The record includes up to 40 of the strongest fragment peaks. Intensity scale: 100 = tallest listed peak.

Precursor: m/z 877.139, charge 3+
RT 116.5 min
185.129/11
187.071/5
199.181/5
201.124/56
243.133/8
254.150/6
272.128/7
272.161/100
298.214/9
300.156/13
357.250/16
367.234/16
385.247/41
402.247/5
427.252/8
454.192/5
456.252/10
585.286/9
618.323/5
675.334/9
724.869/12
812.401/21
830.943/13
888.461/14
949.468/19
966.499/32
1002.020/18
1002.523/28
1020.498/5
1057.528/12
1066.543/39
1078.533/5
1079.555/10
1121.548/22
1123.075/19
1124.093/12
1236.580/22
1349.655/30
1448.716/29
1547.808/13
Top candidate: SLALIEAGVDLVVIDTAHGHSEGVAR, probability 99%
Modifications: none
Formula: C114H189N33O38
Calculated monoisotopic mass: 2628.3871 Da
Cleavages seen: 18 of 25
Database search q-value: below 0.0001
Taxon: Paracoccus denitrificans
Order not fixed by the main ion series: S1-L2, G8-V9, G19-H20, S21-E22, G23-R26
Marked peaks: 402.25 [y4] | 618.32 [y6] | 812.40 [y8] | 949.47 [y9] | 1020.50 [y10] | 1121.55 [y11] | 1236.58 [y12] | 1349.66 [y13] | 675.33 [y13²⁺] | 1448.72 [y14] | 724.87 [y14²⁺] | 1547.81 [y15] | 830.94 [y16²⁺] | 888.46 [y17²⁺] | 966.50 [y19²⁺] | 1002.02 [y20²⁺] | 1066.54 [y21²⁺] | 1123.08 [y22²⁺] | 201.12 [b2] | 272.16 [b3] | 385.25 [b4] | 1057.53 [y21-H2O²⁺] | 254.15 [b3-H2O] | 367.23 [b4-H2O] | 357.25 [a4] | 185.13 [int LA] | 187.07 [int EG] | 243.13 [int IE] | 298.21 [int LAL] | 1002.52 [y20²⁺+i]

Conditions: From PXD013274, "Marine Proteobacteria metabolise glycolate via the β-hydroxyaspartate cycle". In terms of species, the sample is from Paracoccus denitrificans PD1222. Recorded for this sample: strain: PD1222; material: cells; time: mid-exponential phase; extract: SDS lysate, tryptic peptides (SP3). Digestion was done with trypsin. Instrument | Q Exactive.